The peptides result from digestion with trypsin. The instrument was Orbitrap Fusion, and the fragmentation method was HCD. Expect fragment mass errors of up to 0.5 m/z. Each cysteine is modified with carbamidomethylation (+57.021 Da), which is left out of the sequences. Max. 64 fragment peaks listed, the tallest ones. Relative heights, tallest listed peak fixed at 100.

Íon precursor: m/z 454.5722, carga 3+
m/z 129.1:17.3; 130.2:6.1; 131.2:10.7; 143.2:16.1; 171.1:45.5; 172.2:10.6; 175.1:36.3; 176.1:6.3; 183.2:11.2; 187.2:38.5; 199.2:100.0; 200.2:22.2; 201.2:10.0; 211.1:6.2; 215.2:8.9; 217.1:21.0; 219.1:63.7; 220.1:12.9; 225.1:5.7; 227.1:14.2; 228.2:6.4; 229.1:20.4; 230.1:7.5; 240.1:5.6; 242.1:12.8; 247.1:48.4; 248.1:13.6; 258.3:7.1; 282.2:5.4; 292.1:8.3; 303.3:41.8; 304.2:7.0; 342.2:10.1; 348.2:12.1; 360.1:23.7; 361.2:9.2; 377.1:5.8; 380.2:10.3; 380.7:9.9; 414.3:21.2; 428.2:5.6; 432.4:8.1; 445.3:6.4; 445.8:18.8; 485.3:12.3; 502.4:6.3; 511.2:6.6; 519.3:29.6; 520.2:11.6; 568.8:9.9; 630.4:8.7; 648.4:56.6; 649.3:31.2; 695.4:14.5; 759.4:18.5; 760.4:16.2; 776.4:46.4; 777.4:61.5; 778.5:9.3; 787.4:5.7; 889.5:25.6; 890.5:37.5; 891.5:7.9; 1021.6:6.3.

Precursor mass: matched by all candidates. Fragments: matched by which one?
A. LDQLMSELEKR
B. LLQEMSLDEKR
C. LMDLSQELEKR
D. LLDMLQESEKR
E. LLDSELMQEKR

D - LLDMLQESEKR.

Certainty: very strong, 99%
Peak annotations:
- 199.2: a(2)
- 648.4: y(5)
- 776.4: y(6)
- 303.3: y(2)
- 175.1: y(1)
- 649.3: y(5) iso1
- 519.3: y(4)
- 889.5: y(7)
- 414.3: y(3)-H2O
- 217.1: y(5)^3 or y(3)^2
- 759.4: y(6)-NH3
- 227.1: b(2)
- 520.2: y(4) iso1
- 342.2: b(3)
- 568.8: y(9)^2
- 630.4: y(5)-H2O
- 432.4: y(3)